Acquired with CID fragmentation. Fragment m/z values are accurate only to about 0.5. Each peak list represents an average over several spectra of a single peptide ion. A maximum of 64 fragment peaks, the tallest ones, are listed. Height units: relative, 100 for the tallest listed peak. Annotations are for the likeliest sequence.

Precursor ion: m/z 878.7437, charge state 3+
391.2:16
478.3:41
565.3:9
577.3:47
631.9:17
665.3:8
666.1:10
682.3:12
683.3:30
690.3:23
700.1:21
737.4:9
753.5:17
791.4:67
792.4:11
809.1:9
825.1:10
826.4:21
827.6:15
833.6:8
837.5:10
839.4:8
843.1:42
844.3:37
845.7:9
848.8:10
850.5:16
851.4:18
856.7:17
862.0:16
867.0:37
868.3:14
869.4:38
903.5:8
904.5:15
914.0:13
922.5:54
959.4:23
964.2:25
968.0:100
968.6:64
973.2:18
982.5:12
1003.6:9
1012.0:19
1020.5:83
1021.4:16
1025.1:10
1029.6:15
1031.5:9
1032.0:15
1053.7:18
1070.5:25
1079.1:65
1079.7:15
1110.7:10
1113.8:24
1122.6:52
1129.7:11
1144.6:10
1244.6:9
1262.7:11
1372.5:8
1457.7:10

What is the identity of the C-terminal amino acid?
The residue is lysine (K).

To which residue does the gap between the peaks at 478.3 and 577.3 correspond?
They sit 99.0 apart, and that matches valine (V) (residue mass 99.1).

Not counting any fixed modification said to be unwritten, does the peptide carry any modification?
No, nothing to report.

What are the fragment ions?
ion	m/z
y3 +DEK	391.2
y4 +S	478.3
y5 +V	577.3
y6 +I	690.3
y7 +T	791.4
y8 +I	904.5
y11 +TEQ	1262.7
y11++	631.9
y13++ +NE	753.5
y17++	968.0
y18++ +N	1025.1
y19++ +G	1053.7
y20++ +N	1110.7
b7	700.1
b9 +PA	868.3
b10 +N	982.5
b13 +FNE	1372.5
b14++ +T	737.4
b17++ +EQI	922.5
b18++ +T	973.2
b19++ +I	1029.6
b20++ +V	1079.1
b21++ +S	1122.6
y10-NH3	1144.6
b7-H2O	682.3
b7-NH3	683.3
b9-NH3	851.4
b19-H2O++	1020.5
b23++ or y11-H2O	1244.6
y7 M+1	792.4

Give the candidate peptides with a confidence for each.
* GLDENGNPANFNETEQITIVSDEK | almost certain